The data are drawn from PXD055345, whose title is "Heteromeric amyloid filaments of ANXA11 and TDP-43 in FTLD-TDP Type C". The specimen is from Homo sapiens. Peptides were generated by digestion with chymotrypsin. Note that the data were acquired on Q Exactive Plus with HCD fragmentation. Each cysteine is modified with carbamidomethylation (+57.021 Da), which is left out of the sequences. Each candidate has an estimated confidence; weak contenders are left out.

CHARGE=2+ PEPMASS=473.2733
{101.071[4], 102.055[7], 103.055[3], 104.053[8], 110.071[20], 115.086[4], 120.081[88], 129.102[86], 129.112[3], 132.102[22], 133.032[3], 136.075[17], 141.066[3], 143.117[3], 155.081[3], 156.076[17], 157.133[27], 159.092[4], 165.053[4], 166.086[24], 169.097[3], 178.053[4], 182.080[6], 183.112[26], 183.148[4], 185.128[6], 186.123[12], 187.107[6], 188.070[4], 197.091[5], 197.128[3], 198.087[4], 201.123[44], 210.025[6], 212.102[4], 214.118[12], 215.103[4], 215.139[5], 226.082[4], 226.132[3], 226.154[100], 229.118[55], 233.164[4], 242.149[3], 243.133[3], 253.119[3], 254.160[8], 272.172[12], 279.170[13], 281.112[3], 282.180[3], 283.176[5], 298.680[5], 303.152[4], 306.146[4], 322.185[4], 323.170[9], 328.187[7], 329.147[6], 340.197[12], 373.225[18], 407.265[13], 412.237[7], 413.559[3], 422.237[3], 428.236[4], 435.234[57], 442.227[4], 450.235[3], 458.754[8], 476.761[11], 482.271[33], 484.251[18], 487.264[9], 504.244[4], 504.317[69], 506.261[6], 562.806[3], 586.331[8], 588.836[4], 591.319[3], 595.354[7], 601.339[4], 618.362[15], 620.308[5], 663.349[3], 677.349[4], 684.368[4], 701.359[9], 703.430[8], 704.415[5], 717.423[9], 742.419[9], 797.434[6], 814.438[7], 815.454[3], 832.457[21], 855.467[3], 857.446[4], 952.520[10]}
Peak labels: 120.081: imm. F, 132.102: y1, 201.123: a2, 229.118: b2, 279.170: y2, 328.187: b3, 329.147: internal-DVN, 340.197: internal-NPK, 373.225: internal-PKF, 407.265: y3, 442.227: b4, 487.264: internal-NPKF, 504.317: y4, 601.339: y5-NH3, 618.362: y5, 717.423: y6, 814.438: b7, 832.457: y7
Call: LDVNPKFL, 99%
PTMs: none
Elemental formula: C45H72N10O12
Monoisotopic mass: 944.5331 Da
Precursor error: -1.1 ppm
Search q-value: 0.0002